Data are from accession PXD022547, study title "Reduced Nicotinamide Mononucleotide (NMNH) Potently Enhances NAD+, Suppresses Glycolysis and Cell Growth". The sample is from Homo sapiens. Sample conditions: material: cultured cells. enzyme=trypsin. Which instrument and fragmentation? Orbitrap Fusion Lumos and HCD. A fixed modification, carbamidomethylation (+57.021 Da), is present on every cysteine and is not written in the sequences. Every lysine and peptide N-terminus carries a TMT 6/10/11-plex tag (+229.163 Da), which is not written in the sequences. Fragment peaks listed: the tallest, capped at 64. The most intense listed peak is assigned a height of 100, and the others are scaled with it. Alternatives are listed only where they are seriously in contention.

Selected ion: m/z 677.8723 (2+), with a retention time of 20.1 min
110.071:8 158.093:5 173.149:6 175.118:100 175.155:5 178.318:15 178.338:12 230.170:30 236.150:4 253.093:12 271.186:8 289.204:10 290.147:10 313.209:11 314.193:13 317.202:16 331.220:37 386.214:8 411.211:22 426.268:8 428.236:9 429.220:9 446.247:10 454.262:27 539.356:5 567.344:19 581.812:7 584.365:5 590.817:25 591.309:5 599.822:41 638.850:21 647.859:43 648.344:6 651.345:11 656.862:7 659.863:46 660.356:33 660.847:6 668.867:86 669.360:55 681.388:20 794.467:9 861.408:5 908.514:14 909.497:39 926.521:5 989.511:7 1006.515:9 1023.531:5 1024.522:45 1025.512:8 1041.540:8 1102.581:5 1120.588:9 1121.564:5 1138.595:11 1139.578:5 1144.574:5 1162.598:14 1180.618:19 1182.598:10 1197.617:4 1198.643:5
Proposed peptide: SHLNLDDRR, 99%
PTMs: only the fixed ones | Molecular formula: C53[13C]4H96N19[15N]O18 | Intensity explained: 58% | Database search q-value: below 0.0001 | Protein's organism: Homo sapiens | Residues the ladder does not order: none
Peak identities:
y1 175.118
y2 331.220
y3 446.247
b1 317.202
b2 454.262
b3 567.344
b4 681.388
b5 794.467
b6 909.497
b7 1024.522
b8 1180.618
b8^2 590.817
y1-17 158.093
y2-18 313.209
y2-17 314.193
y3-18 428.236
y3-17 429.220
b7-18 1006.515
b8-18^2 581.812
a1 289.204
a2 426.268
a3 539.356
parent-18^2 668.867
parent-17^2 669.360
H immonium 110.071
cleaved tag 230.170